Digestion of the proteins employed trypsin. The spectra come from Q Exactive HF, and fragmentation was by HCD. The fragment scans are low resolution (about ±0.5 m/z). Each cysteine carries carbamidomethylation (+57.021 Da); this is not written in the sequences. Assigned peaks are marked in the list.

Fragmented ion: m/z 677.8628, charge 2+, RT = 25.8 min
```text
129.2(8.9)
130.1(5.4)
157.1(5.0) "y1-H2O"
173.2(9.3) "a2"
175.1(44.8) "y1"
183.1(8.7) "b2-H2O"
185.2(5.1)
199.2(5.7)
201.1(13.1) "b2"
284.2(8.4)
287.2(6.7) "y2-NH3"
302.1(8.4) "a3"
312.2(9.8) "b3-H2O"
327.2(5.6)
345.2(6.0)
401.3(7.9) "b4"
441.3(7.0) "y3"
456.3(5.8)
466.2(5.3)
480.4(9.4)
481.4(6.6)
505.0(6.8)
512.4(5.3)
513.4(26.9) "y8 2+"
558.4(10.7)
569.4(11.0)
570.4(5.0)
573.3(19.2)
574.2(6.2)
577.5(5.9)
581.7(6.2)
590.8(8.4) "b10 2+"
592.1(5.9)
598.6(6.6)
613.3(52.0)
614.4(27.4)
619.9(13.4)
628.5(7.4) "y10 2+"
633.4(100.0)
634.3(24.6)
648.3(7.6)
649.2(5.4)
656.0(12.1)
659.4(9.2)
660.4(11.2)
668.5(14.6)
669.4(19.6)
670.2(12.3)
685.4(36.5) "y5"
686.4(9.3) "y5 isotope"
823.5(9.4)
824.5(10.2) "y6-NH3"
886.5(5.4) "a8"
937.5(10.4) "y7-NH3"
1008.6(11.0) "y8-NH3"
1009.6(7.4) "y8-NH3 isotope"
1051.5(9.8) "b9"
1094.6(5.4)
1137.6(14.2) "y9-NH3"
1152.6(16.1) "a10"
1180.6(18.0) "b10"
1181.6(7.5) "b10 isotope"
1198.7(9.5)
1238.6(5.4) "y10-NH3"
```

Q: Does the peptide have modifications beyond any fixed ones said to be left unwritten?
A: No reportable modification.

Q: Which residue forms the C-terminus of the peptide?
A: Arginine (R).

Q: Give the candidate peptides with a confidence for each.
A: VTEALRPFHER [99%]

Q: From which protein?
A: Dedicator of cytokinesis protein 1 (DOCK1, Q14185), residues 1586 to 1596.

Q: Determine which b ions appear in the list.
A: b2, b4, b9 and b10.